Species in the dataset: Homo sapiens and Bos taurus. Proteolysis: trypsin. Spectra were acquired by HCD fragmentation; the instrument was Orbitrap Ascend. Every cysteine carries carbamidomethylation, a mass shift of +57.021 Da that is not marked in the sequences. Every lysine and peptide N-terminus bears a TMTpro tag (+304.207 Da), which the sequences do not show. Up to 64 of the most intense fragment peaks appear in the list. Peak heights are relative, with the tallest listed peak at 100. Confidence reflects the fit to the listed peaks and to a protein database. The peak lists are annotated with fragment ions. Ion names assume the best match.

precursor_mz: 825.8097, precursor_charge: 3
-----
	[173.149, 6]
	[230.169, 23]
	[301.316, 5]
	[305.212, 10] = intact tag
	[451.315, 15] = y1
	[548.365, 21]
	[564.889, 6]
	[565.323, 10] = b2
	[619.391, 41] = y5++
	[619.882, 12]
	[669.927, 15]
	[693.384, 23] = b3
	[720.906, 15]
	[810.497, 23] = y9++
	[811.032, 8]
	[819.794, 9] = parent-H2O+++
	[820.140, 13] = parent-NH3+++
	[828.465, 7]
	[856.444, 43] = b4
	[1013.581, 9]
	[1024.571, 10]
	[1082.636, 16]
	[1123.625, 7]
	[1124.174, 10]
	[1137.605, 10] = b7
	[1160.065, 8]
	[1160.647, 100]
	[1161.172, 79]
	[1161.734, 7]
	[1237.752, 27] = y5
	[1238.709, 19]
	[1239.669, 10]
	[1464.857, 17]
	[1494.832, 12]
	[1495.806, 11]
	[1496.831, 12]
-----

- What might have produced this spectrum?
  PYQYPALTPEQKK (confidence 99%)

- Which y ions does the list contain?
  y1, y5 and y9.

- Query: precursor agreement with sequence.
  A theoretical m/z of 825.8191 puts the error at -11.4 ppm.

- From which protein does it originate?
  Fructose-bisphosphate aldolase A (ALDOA, P04075, Homo sapiens), residues 2 to 14.